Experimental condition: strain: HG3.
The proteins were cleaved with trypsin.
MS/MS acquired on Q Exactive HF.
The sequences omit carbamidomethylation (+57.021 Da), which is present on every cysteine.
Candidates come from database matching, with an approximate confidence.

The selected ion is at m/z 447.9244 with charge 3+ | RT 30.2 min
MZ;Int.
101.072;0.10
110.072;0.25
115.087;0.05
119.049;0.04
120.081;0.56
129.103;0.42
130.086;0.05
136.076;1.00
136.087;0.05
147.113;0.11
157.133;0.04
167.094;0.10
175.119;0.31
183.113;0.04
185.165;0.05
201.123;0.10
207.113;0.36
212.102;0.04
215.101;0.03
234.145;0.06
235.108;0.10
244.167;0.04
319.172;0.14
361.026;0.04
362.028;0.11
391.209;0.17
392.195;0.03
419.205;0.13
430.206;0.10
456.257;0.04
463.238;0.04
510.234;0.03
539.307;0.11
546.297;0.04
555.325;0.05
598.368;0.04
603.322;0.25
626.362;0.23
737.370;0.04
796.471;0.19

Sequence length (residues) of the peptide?
It contains 13 residues.

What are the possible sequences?
ARDLVALGVQGSR, 99%

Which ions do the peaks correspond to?
101.072 imm(Q), 175.119 y1, 319.172 y3, 430.206 y4-NH3, 456.257 b4, 546.297 y5, 555.325 b5, 598.368 a6, 603.322 y6, 626.362 b6, 796.471 b8

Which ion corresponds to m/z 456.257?
m/z 456.257 is b4: the first 4 residues (ARDL), charge 1+.